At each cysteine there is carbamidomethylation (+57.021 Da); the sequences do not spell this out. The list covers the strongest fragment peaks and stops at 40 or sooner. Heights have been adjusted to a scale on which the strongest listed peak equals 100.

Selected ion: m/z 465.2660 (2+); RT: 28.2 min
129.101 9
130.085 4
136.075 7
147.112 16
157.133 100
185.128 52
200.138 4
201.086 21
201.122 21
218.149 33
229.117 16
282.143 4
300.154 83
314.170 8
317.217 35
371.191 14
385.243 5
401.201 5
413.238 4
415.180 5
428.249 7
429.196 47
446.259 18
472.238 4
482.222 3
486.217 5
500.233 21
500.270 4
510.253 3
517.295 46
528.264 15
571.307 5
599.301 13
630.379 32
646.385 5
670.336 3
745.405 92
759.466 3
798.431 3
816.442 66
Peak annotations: y1-H2O 129.101 | y1-NH3 130.085 | y1 147.112 | a2 157.133 | b2 185.128 | y2-H2O 200.138 | int. AE 201.086 | y2-NH3 201.122 | y2 218.149 | int. DI 229.117 | b3-H2O 282.143 | b3 300.154 | int. IAE 314.170 | y3 317.217 | int. ADIA 371.191 | a4 385.243 | b4 413.238 | y4-H2O 428.249 | int. DIAE 429.196 | y4 446.259 | y5-NH3 500.270 | y5 517.295 | y6 630.379 | y7 745.405 | y8-H2O 798.431 | y8 816.442
Best match: LADIAEVAK
Assignment confidence: 99%
Alternative assignments: nothing close
Chemical formula: C41H72N10O14; Calculated monoisotopic mass: 928.5229 Da; Error: -5.9 ppm; Intensity explained: 88%; Bonds covered: 8 of 8; Protein match: Cystathionine gamma-lyase (Fjoh_0710, A5FM18); Protein's organism: Flavobacterium johnsoniae

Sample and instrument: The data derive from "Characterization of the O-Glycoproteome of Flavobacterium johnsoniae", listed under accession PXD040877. The analysed material came from Flavobacterium johnsoniae UW101. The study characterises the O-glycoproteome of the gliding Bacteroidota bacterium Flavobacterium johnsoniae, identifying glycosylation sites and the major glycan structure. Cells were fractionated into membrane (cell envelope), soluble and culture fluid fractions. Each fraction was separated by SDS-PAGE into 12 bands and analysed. Conditions of this sample: strain: UW101; material: soluble fraction; extract: SDS-PAGE gel bands, trypsin digest. The protein sample was treated with trypsin for digestion. Measurements were performed with Orbitrap Fusion Lumos as the instrument.